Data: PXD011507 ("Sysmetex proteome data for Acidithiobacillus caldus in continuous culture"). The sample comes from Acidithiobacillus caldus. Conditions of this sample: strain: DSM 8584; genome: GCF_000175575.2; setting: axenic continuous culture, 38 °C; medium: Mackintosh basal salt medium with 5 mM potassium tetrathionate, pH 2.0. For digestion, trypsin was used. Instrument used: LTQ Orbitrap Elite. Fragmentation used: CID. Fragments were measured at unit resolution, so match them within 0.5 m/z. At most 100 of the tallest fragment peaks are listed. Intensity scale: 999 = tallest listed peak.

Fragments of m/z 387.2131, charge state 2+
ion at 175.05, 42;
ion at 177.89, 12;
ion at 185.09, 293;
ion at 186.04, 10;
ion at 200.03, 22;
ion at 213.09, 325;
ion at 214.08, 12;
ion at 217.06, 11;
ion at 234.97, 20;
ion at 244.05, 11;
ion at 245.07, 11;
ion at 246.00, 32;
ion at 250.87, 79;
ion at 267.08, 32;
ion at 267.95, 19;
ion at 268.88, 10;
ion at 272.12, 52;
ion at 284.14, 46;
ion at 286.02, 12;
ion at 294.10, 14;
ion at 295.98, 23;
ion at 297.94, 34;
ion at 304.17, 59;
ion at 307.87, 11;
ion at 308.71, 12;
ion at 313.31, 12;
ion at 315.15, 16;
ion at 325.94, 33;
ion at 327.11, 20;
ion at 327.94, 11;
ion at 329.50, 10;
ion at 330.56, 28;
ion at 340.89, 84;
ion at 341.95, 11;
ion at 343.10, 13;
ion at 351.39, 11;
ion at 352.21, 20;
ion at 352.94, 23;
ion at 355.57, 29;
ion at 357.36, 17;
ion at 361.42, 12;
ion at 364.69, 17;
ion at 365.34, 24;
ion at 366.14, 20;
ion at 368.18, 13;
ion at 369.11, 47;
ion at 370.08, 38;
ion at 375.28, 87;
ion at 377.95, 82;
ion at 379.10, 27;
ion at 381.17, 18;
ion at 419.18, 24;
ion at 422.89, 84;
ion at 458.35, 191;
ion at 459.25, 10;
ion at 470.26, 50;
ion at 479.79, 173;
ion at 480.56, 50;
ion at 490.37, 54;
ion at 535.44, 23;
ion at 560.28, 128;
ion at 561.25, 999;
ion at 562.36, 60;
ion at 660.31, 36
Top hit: IVAADER (confident)
Elemental formula: C32H56N10O12 | Calculated monoisotopic mass: 772.4079 Da | Precursor mass error: +4.8 ppm | Backbone bonds with an ion: 6 of 6 | Source protein: Universal stress protein (BAE27_03645, A0A1E7YQ51) | Location: 106-112 | Protein's organism: Acidithiobacillus caldus | Stretches of unproven order: none
Peak annotations:
175.05 → y1
185.09 → a2
213.09 → b2
284.14 → b3
304.17 → y2
377.95 → precursor-H2O²⁺
419.18 → y3
470.26 → b5
561.25 → y5
562.36 → y5 13C
660.31 → y6